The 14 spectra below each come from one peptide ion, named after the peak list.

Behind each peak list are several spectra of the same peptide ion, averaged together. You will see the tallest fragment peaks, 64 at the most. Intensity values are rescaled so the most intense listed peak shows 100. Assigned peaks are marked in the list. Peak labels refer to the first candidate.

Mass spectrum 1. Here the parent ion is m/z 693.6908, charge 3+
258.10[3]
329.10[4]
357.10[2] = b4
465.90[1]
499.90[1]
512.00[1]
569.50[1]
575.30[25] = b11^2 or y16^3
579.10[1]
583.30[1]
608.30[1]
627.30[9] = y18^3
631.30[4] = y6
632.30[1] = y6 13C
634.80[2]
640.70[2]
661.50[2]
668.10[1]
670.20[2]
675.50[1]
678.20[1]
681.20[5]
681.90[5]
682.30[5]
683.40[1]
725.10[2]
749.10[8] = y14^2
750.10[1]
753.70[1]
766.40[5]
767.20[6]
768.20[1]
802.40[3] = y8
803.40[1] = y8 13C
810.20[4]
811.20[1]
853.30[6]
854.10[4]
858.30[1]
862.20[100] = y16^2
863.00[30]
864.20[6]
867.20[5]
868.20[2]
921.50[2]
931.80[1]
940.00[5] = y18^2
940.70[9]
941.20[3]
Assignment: AEGVPELRAPEKGNPGNSTR
Match confidence: fairly confident, 90%
Chemical formula: C86H143N29O31

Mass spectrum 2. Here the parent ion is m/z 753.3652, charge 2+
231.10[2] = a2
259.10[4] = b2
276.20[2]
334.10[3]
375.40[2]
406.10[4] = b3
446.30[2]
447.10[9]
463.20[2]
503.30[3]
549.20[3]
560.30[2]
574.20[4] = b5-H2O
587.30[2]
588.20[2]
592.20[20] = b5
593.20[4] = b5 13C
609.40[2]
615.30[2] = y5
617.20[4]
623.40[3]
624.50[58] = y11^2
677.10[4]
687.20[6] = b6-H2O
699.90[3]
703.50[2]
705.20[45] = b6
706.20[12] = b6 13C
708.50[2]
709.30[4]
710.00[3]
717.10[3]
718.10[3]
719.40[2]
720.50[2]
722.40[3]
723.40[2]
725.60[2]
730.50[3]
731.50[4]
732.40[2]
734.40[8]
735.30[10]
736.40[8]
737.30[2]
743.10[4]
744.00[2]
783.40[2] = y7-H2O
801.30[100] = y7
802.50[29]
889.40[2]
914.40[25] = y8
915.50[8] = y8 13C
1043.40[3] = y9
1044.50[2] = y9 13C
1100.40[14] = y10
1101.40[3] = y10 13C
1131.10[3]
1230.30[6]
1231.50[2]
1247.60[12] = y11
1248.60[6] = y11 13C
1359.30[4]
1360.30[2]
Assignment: EEFGELEGTRPNK
Match confidence: confident, 99%
Chemical formula: C64H100N18O24

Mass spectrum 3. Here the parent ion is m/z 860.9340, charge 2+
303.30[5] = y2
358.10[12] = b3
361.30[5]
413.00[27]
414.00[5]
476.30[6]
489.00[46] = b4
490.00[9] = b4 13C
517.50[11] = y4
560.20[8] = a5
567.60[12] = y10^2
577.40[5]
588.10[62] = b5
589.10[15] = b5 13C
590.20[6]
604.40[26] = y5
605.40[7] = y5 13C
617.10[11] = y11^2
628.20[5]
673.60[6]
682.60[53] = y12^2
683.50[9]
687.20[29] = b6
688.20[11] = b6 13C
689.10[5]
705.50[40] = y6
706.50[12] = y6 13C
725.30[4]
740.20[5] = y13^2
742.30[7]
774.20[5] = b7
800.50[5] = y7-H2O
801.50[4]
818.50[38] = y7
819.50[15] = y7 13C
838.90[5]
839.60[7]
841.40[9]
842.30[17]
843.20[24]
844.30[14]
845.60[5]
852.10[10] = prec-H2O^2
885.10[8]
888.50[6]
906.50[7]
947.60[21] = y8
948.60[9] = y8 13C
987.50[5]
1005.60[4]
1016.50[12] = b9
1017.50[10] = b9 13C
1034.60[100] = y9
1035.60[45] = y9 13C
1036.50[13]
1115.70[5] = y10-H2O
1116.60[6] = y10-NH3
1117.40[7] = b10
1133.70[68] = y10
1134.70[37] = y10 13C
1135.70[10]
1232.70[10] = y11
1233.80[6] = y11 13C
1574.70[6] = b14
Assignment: C[Pyro-carbamidomethyl]VDMVVSELTSTIRK
Match confidence: confident, 99%

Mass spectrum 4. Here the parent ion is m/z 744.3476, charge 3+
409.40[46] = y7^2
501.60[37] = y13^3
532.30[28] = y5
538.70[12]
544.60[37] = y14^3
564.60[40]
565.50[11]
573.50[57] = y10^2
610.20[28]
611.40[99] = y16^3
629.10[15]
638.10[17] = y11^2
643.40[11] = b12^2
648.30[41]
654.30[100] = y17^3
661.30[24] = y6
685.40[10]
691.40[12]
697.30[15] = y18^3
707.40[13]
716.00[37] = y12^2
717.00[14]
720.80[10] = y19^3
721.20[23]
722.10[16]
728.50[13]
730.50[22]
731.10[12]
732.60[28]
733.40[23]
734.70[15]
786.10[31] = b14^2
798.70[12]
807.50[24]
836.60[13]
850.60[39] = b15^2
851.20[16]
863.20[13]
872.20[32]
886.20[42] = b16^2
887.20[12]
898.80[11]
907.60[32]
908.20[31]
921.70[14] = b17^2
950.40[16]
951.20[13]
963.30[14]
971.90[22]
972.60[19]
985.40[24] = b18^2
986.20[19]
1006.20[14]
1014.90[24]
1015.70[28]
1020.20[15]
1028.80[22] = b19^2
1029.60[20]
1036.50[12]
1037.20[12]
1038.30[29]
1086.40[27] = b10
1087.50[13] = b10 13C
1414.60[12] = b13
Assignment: AAEEAEEAREQAEREAAQSR
Match confidence: confident, 99%
Chemical formula: C87H143N31O38

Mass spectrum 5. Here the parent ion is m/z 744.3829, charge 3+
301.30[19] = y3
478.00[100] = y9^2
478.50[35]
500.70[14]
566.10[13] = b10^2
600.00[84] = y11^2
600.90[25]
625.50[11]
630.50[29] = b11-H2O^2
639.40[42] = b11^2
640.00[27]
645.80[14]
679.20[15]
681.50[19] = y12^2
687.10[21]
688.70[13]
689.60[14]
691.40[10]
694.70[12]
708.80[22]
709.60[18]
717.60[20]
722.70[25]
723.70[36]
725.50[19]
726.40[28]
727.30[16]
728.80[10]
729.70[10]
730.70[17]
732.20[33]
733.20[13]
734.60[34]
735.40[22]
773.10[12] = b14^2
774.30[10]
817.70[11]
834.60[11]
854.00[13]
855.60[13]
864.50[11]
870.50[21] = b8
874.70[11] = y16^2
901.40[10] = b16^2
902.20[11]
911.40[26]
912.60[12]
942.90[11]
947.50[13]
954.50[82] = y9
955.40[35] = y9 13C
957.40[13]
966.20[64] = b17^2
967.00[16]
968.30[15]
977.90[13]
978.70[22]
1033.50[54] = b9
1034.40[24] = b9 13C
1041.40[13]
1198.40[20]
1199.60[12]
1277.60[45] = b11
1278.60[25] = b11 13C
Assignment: DRVILGTDYPFPLGEQEPGK
Match confidence: fairly confident, 90%
Chemical formula: C101H155N25O32

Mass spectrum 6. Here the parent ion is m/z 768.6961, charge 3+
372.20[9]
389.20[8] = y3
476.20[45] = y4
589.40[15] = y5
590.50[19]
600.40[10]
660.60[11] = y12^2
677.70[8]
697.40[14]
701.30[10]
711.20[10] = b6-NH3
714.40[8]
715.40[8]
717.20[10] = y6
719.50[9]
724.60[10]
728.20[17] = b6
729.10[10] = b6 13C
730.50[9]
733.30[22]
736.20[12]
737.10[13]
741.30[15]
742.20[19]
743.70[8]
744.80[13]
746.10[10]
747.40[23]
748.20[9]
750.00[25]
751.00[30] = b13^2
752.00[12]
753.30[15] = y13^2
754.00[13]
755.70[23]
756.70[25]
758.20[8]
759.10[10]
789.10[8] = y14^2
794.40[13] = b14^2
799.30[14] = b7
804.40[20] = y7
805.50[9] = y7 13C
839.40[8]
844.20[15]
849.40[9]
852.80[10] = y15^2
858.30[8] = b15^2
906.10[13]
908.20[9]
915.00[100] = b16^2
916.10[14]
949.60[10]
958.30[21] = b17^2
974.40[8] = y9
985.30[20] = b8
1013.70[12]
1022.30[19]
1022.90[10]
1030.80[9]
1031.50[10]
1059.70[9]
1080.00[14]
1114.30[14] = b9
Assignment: DQDQLQAWESEGLSQISQNK
Match confidence: confident, 99%
Chemical formula: C96H150N28O38

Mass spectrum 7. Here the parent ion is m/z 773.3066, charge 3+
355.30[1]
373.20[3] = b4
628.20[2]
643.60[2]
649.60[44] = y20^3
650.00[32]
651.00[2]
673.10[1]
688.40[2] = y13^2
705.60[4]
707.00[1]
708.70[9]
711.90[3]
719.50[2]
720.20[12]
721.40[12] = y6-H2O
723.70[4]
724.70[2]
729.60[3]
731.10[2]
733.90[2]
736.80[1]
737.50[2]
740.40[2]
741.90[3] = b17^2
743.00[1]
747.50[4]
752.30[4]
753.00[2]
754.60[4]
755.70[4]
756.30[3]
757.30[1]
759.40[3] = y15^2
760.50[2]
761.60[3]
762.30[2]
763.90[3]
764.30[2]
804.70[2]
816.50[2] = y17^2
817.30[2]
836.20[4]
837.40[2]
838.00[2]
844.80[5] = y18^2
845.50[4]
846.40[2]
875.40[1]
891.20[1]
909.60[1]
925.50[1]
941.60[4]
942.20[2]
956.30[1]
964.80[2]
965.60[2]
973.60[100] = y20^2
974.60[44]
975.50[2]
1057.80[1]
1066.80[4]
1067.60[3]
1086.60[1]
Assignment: GEGEPC[Carbamidomethyl]GGGAAGGGHC[Carbamidomethyl]APGM[Oxidation]EC[Carbamidomethyl]VK
Match confidence: fairly confident, 90%
Chemical formula: C89H140N30O35S4

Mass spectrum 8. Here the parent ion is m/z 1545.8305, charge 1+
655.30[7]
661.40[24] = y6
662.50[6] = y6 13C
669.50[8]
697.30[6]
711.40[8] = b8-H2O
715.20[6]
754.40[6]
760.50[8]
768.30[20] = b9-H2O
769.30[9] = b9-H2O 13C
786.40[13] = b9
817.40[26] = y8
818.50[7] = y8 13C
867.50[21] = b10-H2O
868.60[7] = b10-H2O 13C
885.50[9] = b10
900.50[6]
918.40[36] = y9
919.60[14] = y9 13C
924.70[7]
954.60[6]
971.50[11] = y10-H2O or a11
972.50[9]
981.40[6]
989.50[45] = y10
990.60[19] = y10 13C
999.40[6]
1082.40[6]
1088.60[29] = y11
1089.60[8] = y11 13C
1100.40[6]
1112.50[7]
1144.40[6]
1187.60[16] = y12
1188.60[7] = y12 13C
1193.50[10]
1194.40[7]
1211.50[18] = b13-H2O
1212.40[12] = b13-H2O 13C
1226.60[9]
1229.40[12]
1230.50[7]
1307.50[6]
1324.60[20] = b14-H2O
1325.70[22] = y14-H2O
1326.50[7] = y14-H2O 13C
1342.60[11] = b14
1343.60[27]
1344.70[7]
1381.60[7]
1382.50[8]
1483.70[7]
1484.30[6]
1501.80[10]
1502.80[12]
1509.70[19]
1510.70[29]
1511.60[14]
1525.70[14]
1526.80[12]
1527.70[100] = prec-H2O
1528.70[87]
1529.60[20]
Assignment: AMGVVVATGVNTEIGK
Match confidence: confident, 99%
Chemical formula: C66H116N18O22S

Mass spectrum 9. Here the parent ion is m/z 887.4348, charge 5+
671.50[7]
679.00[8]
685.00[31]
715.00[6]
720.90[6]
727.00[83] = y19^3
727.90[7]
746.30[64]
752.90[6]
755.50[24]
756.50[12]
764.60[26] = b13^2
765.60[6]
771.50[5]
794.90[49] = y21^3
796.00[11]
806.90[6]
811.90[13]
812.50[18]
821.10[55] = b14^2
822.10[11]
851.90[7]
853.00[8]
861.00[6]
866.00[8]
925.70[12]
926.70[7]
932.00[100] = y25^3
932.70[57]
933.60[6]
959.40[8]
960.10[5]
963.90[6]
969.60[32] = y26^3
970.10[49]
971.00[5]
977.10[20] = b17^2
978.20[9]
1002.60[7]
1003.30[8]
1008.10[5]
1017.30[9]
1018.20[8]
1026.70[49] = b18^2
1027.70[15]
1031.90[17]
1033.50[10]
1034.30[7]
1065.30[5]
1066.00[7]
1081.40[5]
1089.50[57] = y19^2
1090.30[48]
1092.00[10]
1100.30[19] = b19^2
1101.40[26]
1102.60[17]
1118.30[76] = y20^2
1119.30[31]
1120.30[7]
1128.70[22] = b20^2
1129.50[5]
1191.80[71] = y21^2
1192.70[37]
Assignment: AYFQQHGC[Carbamidomethyl]TFTSVIPTNVFGPYDNFNIEDGHVLPGLIHK
Match confidence: fairly confident, 90%
Chemical formula: C204H294N52O58S

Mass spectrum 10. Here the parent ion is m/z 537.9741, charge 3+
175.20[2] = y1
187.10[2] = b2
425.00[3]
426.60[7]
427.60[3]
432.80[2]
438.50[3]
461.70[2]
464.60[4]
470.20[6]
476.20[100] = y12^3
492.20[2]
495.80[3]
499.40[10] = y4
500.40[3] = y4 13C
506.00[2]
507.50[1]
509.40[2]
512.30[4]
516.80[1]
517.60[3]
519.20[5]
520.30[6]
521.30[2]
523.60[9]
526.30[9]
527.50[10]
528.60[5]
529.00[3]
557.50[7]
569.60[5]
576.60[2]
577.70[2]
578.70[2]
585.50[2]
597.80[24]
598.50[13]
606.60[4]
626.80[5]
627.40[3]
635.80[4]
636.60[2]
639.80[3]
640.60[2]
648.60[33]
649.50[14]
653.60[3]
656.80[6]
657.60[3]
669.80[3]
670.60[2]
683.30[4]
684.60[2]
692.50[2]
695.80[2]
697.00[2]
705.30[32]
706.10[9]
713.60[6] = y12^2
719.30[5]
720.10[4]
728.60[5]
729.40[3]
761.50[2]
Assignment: GELTGFRPVRPQVR
Match confidence: confident, 99%
Chemical formula: C71H118N24O19

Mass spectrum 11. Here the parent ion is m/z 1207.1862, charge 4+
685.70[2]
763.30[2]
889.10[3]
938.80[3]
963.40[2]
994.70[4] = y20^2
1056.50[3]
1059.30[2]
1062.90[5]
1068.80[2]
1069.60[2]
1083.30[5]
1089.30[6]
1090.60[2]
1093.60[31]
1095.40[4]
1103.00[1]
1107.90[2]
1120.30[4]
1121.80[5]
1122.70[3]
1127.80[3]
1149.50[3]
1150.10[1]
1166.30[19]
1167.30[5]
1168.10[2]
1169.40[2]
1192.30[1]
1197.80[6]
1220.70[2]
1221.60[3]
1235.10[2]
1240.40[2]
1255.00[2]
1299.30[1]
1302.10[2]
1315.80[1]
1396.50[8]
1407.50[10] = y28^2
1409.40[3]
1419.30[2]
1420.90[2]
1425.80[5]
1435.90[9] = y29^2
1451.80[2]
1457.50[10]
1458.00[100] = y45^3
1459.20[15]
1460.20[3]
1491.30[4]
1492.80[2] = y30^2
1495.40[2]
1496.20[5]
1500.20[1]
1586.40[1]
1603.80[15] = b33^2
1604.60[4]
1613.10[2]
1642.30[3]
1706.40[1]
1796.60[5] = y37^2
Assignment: DLLLPSPVSALKPLVGGPSLGPSGSTFIHPLTGKPLDPSSPLALALAAR
Match confidence: fairly confident, 90%
Chemical formula: C222H366N56O63

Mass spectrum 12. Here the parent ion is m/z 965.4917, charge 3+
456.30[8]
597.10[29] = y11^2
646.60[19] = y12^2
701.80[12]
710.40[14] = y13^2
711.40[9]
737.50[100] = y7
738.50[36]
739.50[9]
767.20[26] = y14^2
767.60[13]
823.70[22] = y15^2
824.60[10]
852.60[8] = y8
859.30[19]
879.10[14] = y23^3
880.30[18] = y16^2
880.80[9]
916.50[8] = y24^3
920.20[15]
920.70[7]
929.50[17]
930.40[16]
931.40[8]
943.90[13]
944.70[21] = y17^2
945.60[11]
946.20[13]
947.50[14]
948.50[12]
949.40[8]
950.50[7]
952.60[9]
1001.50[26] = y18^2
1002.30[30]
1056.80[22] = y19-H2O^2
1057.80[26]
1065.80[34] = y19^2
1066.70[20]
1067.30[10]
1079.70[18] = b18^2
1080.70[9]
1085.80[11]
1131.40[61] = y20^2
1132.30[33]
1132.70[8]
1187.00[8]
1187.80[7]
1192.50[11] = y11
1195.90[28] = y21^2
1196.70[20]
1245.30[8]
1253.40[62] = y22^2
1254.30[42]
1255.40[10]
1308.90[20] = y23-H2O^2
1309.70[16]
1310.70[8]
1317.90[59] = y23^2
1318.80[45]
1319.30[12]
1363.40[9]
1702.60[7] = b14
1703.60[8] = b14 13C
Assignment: FLEDEMQNEIIIQVPDKDPGTPLPR
Match confidence: confident, 99%
Chemical formula: C128H204N32O42S

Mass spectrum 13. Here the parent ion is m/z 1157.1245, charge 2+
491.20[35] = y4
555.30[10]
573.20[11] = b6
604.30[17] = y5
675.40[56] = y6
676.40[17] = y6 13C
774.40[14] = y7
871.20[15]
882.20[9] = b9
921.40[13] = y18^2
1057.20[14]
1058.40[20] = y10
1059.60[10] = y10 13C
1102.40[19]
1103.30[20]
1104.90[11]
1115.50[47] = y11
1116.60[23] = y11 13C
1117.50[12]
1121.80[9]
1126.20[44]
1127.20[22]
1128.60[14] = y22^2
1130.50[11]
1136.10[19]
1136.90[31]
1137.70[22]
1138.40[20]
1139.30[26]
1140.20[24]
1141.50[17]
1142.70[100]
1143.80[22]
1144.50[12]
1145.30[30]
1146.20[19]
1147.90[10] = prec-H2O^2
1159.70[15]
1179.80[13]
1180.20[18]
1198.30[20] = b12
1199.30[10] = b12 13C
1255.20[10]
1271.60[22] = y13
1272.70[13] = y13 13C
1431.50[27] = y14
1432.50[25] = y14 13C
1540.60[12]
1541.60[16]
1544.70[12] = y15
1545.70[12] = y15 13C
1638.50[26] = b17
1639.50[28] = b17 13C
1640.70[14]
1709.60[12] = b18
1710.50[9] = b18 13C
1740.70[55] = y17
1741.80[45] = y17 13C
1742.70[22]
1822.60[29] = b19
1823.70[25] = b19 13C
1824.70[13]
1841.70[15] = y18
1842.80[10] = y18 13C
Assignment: GMAVLTPVIC[Carbamidomethyl]GVGGNLVAIQTSR
Match confidence: confident, 99%
Chemical formula: C99H173N29O30S2

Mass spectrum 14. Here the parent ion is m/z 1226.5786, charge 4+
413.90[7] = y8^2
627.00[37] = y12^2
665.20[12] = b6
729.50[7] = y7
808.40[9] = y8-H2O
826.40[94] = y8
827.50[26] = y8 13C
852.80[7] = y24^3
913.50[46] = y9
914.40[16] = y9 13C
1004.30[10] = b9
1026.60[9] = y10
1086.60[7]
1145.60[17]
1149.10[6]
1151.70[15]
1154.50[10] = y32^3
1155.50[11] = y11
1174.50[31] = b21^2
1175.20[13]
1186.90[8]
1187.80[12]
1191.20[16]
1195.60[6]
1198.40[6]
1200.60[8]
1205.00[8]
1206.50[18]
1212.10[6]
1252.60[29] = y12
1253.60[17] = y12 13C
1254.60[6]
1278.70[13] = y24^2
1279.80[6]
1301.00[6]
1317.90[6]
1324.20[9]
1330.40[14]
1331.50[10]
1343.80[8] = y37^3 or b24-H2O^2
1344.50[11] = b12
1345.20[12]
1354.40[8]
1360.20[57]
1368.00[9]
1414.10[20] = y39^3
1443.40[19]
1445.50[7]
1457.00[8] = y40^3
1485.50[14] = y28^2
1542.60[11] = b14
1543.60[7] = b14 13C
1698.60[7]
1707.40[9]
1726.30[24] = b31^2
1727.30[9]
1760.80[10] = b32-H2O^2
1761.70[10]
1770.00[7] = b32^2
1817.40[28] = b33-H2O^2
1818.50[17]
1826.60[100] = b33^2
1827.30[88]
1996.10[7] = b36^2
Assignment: GEDYAEPLELQVVVM[Oxidation]DENDNAPVC[Carbamidomethyl]SPHDPTISIPELSPPGTEVAR
Match confidence: fairly confident, 90%
Chemical formula: C210H328N54O77S2

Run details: The sample was prepared from Rattus norvegicus. Fragmentation type: CID. The fragment scans are low resolution (about ±0.5 m/z).